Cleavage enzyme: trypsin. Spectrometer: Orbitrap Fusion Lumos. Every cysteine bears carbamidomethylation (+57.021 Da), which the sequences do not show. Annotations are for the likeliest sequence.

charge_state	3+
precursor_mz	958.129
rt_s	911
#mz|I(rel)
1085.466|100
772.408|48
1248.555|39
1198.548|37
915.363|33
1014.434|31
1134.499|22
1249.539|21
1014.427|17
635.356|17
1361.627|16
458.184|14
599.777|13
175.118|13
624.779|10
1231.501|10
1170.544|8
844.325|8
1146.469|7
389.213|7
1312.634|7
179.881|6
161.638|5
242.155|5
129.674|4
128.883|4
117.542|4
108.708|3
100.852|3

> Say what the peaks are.
y1 +R 175.118
y3 +VD 389.213
y5 +FV 635.356
y6 +H 772.408
y9 +SCD 1134.499
y10 +N 1248.555
y10^2 624.779
y11 +I 1361.627
b7 844.325
b8 +A 915.363
b8^2 458.184
b9 +V 1014.434
b10 +A 1085.466
b11 +L 1198.548
b11^2 599.777
y10-NH3 1231.501

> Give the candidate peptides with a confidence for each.
RGPEECDAVALLSLINSCDHFVVDR
Reliability: 0.99
Alternatives: n/a

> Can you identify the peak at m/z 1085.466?
Assignment for m/z 1085.466: b10, i.e. the first 10 residues (RGPEECDAVA), charge 1+.

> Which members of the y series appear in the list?
y1, y3, y5, y6, y9, y10 and y11.